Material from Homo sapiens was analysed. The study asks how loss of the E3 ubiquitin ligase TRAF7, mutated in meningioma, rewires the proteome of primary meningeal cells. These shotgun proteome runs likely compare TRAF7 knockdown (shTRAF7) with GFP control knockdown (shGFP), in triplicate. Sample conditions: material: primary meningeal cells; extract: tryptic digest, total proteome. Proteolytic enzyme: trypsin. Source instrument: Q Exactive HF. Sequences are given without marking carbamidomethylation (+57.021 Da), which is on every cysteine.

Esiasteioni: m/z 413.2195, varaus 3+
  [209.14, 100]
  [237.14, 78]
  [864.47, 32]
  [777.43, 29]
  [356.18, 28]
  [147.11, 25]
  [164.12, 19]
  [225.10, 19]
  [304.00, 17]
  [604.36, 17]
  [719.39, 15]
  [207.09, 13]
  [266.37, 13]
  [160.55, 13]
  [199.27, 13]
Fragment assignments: [(147.11, "y1"), (777.43, "y6"), (864.47, "y7"), (237.14, "b2"), (356.18, "b3-H2O"), (209.14, "a2"), (207.09, "internal HS-H2O"), (225.10, "internal HS")]
Sequences that fit:
- HVHSTERPFK, probability 90%
Elemental formula: C55H84N18O15
Calculated monoisotopic mass: 1236.6364 Da
Share of listed intensity explained: 75%
Protein: Vascular endothelial zinc finger 1 (VEZF1, Q14119)
Residues: 253-262
Species: Homo sapiens
Neutral mass: 1236.637 Da